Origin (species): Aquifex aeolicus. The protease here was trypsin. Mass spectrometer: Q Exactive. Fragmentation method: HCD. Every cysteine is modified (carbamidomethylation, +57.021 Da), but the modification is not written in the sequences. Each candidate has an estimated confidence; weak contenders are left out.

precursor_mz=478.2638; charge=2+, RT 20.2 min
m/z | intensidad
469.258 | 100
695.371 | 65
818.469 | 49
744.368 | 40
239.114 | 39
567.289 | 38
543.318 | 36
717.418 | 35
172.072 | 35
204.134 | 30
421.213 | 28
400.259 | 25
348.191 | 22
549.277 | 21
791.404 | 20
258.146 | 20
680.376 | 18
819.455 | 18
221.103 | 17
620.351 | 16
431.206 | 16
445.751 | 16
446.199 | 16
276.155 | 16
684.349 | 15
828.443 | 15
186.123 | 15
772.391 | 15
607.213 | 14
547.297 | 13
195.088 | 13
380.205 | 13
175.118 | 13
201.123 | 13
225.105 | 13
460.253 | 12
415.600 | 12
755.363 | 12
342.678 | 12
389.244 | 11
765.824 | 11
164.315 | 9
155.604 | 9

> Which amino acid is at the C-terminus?
K (lysine).

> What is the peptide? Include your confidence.
1. HTTVQLEK	strong, 95%

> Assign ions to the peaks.
y(2) (276.16) | y(3) (389.24) | y(6) (717.42) | y(7) (818.47) | b(2) (239.11) | b(5) (567.29) | b(6) (680.38) | y(2)-H2O (258.15) | b(2)-H2O (221.10) | b(4)-H2O (421.21) | b(5)-H2O (549.28) | b(7)-H2O (791.40) | prec-H2O 2+ (469.26) | internal TV (201.12)

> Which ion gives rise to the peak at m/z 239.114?
Peak at m/z 239.114, assigned b(2): the first 2 residues (HT), charge 1+.